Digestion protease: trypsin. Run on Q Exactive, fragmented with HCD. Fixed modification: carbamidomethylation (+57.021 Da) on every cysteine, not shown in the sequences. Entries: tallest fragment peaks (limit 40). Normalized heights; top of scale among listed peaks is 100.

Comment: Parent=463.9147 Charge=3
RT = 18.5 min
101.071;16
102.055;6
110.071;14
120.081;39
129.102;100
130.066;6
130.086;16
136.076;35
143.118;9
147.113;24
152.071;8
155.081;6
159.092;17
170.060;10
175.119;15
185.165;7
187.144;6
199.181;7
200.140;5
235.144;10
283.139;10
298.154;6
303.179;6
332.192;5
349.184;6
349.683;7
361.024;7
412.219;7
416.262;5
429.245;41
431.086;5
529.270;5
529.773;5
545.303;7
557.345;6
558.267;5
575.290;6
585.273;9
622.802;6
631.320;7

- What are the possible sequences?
  #1 KWQDQFKPGQK (near certain)

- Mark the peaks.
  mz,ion
101.071,immonium Q
120.081,immonium F
129.102,y1-18
130.086,y1-17
147.113,y1
159.092,immonium W
283.139,internal PGQ
298.154,b2-17
332.192,y3
412.219,y4-17
429.245,y4
529.270,y9-18^2+
529.773,b8^2+
557.345,y5
558.267,b4
622.802,y10-17^2+
631.320,y10^2+

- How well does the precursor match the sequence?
  The error is +1.6 ppm relative to the theoretical m/z of 463.9140.

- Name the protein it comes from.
  GroES-like protein (ANACAC_00867, B0MBE0, Anaerostipes caccae), residues 91 to 101.